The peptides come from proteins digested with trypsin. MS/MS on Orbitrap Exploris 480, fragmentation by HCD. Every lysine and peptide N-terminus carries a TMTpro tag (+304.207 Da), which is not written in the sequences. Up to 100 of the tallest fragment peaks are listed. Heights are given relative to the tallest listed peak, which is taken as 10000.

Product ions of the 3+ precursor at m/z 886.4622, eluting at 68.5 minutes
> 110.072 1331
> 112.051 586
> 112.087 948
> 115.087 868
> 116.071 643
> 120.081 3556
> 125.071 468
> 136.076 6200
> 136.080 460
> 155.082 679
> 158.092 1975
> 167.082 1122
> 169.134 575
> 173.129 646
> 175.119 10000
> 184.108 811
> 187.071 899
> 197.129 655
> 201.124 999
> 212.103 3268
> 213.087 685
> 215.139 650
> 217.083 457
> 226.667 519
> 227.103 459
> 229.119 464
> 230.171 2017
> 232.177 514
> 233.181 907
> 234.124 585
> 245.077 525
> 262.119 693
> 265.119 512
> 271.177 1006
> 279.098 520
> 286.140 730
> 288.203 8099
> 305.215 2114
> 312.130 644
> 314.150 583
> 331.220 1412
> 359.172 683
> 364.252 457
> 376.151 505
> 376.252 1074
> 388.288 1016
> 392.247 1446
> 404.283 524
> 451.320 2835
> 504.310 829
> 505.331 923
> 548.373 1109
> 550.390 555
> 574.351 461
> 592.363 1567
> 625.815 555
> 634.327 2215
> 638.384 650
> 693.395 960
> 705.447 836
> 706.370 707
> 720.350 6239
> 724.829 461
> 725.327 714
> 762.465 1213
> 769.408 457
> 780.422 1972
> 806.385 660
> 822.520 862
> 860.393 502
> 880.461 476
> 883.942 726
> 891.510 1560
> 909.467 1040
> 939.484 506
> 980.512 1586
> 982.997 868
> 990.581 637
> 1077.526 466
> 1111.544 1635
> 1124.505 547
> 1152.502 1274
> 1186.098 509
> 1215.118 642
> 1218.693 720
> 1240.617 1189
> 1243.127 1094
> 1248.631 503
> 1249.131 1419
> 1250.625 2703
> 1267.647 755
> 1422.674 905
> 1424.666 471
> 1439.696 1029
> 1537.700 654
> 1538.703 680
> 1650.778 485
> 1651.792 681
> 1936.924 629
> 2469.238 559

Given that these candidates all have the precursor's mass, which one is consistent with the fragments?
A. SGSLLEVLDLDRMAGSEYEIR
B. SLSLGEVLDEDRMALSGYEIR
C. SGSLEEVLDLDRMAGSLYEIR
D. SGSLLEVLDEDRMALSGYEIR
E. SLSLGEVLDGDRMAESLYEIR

Choose E, SLSLGEVLDGDRMAESLYEIR. Count the b and y ions that match: 10 for A, 13 for B, 7 for C, 10 for D and 22 for E.

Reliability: 99%
Labelled peaks: 175.119 y1, 288.203 y2, 693.395 y5, 780.422 y6, 909.467 y7, 980.512 y8, 1111.544 y9, 1267.647 y10, 634.327 y10^2+, 1439.696 y12, 720.350 y12^2+, 883.942 y15^2+, 392.247 b1, 505.331 b2, 592.363 b3, 705.447 b4, 762.465 b5, 891.510 b6, 990.581 b7, 1218.693 b9, 939.484 b15^2+, 982.997 b16^2+, 158.092 y1-17, 271.177 y2-17, 1250.625 y10-17, 625.815 y10-17^2+, 1422.674 y12-17, 1537.700 y13-17, 1650.778 y14-17, 574.351 b3-18, 364.252 a1, 880.461 p-18^3+, 173.129 int(LS-28), 187.071 int(GE), 201.124 int(LS), 217.083 int(ES), 229.119 int(EV), 286.140 int(GEV), 112.087 R-17 immonium, 136.076 Y immonium, 305.215 cleaved tag, 1538.703 y13-17 13C, 1651.792 y14-17 13C